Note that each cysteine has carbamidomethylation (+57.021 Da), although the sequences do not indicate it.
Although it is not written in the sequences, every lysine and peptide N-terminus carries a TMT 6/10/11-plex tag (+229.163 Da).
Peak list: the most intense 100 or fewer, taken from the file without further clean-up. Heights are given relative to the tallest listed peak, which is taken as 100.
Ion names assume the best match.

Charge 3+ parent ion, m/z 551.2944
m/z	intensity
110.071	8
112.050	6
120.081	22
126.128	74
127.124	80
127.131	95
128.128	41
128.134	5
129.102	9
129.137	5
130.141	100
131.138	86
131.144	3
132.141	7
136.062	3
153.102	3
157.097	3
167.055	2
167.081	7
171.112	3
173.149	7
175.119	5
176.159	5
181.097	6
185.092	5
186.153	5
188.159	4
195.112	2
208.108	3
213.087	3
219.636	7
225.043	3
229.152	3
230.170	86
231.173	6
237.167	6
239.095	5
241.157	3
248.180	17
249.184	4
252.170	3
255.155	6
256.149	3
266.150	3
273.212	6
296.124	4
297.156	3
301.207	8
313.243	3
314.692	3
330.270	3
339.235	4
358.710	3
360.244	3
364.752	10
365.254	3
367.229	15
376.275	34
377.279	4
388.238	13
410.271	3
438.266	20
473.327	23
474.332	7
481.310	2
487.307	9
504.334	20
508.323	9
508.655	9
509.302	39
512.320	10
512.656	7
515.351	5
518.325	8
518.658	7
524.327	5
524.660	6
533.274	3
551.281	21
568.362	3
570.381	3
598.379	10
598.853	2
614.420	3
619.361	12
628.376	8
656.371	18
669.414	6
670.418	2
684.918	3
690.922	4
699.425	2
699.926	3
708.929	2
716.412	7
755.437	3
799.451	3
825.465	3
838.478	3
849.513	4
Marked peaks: 376.275: y1; 504.334: y2; 619.361: y3; 716.412: y4; 358.710: y4^2; 367.229: b1; 438.266: b2; 219.636: b2^2; 509.302: b3; 255.155: b3^2; 656.371: b4; 755.437: b5; 487.307: y2-17; 799.451: y5-98; 838.478: b6-98; 339.235: a1; 410.271: a2; 481.310: a3; 628.376: a4; 110.071: Imm-H; 120.081: Imm-F; 230.170: cleaved tag; 126.128: tag reporter; 127.124: tag reporter; 127.131: tag reporter; 128.128: tag reporter; 128.134: tag reporter; 129.137: tag reporter; 130.141: tag reporter; 131.138: tag reporter; 131.144: tag reporter; 132.141: tag reporter+i; 231.173: cleaved tag+i; 377.279: y1+i
Likeliest peptide: HAAFVT(ph)PDQK, confident, 99%
Elemental formula: C66[13C]8H117N16[15N]2O22P
Calculated mass: 1650.8537 Da
Precursor mass error: +4.7 ppm
Matched intensity: 70%
Cleavages seen: 9 of 9
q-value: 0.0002
Organism: Homo sapiens
Measured neutral mass: 1650.861 Da

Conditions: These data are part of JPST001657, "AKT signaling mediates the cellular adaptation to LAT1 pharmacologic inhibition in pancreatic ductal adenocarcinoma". Sample origin: Homo sapiens. The digesting enzyme was trypsin. Note that the instrument was Q Exactive.